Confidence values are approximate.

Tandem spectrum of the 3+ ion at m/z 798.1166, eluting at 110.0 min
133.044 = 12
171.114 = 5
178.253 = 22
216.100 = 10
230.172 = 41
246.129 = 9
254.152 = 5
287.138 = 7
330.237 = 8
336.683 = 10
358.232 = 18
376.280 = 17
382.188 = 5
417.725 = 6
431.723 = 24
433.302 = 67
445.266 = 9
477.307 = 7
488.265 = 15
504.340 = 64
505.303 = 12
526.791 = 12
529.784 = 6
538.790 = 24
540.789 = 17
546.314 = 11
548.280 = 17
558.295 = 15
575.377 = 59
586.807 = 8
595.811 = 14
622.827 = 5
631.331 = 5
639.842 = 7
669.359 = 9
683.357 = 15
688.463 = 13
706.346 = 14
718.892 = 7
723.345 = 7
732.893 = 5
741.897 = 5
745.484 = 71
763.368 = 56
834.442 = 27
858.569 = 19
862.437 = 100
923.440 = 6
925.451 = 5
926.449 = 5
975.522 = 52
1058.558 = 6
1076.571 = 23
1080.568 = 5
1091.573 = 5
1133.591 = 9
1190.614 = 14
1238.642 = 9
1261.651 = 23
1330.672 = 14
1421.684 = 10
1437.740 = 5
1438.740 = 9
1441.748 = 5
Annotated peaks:
376.280 y(1)
433.302 y(2)
504.340 y(3)
575.377 y(4)
688.463 y(5)
745.484 y(6)
858.569 y(7)
445.266 b(3)
546.314 b(4)
706.346 b(5)
763.368 b(6)
862.437 b(7)
975.522 b(8)
1076.571 b(9)
1133.591 b(10)
1190.614 b(11)
1261.651 b(12)
1421.684 b(13)
1058.558 b(9)-H2O
834.442 a(7)
171.114 internal-IG
216.100 internal-TGG
287.138 internal-TGGA
133.044 imm C(cam)
230.172 whole tag
Suggested sequence: [TMT6plex]-SGATC[Carbamidomethyl]GVLTGGAC[Carbamidomethyl]LIGLAAGK[TMT6plex] [secure]
PTMs: a TMT 6/10/11-plex tag on the N-terminus, carbamidomethylation on C5, carbamidomethylation on C13 and a TMT 6/10/11-plex tag on K21 | Elemental formula: C96[13C]8H180N26[15N]2O31S2 | Monoisotopic mass: 2391.3020 Da | Precursor mass error: +10.9 ppm | Matched intensity: 66% | From protein: C_GCAxxG_C_C family protein (Dhaf_3143, B8G0A5) | Location: 51-71 | Protein's organism: Desulfitobacterium hafniense | Precursor neutral mass: 2391.328 Da | Residues the ladder does not order: S1-A3

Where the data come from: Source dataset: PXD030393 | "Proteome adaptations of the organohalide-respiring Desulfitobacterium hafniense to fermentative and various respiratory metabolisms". The analysed material came from Desulfitobacterium hafniense DCB-2. The sample: strain: DCB-2; material: cells; extract: OFF-Gel peptide fraction; fraction: 12. The digest was prepared with trypsin. The spectra come from Orbitrap Fusion Lumos, and fragmentation was by HCD.